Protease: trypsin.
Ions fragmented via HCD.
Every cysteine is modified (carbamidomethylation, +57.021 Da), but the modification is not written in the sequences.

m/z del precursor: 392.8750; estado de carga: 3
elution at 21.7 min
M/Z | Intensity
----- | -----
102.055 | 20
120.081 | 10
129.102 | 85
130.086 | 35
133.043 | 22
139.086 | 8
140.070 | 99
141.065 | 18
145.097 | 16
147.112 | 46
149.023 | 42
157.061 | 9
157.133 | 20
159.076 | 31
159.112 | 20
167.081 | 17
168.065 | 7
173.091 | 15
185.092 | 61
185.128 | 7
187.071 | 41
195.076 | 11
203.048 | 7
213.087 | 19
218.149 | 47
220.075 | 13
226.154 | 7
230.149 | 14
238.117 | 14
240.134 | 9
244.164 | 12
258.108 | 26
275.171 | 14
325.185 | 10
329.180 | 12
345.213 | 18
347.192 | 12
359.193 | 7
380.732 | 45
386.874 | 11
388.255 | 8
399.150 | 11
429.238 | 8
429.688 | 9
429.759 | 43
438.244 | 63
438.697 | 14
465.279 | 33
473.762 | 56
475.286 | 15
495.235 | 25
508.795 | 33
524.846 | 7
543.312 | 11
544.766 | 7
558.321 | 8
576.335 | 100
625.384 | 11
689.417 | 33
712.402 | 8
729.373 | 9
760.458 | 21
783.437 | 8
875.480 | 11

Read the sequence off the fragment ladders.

Since the precursor at m/z 392.8750 has charge 3+, its neutral mass is 1175.603 Da.

y ions, from the C-terminus, starting at water plus a proton (19.018):
y1 147.112: +128.094 = K
y2 218.149: +71.037 = A
y3 347.192: +129.043 = E
y4 475.286: +128.094 = K
y5 576.335: +101.049 = T
y6 689.417: +113.082 = L/I
y7 760.458: +71.041 = A
y8 875.480: +115.022 = D
Difference between MH+ and the last y ion: 301.13 = a gap that this step does not resolve

Combined: <gap 301.13>DALTKEAK. These steps give only the mass of each gap. Read L as L or I.

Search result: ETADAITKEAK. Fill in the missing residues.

The gap of 301.13 is ETA, calculated 301.127.
Its calculated mass is 1175.603 Da, and the precursor gives 1175.603.

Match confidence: 99%
Peak labels:
102.055,a1
129.102,y1-H2O
130.086,y1-NH3
147.112,y1
213.087,b2-H2O
218.149,y2
258.108,internal ADA
329.180,y3-H2O
345.213,y6++
347.192,y3
359.193,internal TKE
380.732,y7++
386.874,p-H2O+++
399.150,b4-H2O
429.238,y8-H2O++
438.244,y8++
473.762,y9++
475.286,y4
558.321,y5-H2O
576.335,y5
689.417,y6
760.458,y7
875.480,y8